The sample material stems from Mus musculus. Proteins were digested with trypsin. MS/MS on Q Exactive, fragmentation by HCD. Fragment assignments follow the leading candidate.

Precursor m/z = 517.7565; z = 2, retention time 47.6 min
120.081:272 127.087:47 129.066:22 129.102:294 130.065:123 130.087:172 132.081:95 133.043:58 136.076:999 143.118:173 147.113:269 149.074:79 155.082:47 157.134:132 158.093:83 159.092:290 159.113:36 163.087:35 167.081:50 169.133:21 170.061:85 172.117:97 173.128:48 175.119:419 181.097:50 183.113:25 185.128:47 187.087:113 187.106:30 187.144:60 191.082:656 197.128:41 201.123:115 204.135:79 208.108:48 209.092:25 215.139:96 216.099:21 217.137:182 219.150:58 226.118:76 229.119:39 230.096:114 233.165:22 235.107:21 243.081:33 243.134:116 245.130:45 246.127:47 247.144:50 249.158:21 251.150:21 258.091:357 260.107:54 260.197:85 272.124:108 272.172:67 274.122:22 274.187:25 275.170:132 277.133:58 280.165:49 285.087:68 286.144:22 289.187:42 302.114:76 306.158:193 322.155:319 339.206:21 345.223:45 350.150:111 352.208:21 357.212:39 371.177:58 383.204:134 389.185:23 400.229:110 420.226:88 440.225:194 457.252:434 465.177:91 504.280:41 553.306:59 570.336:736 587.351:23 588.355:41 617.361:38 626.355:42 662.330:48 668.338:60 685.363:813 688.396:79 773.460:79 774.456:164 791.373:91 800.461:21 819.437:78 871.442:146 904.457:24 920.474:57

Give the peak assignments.
m/z 175.12: y1
m/z 400.23: y3
m/z 457.25: y4
m/z 570.34: y5
m/z 685.36: y6
m/z 871.44: y7
m/z 350.15: b2
m/z 465.18: b3
m/z 158.09: y1-NH3
m/z 383.20: y3-NH3
m/z 440.23: y4-NH3
m/z 553.31: y5-NH3
m/z 668.34: y6-NH3
m/z 322.16: a2
m/z 127.09: internal-GP-CO
m/z 155.08: internal-GP
m/z 201.12: internal-DI-CO
m/z 226.12: internal-PQ
m/z 229.12: internal-DI
m/z 302.11: internal-WD
m/z 136.08: imm(Y)
m/z 159.09: imm(W)

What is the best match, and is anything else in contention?
YWDIGPQR, probability 99%

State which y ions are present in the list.
y1, y3, y4, y5, y6 and y7.

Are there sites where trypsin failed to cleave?
Zero missed sites.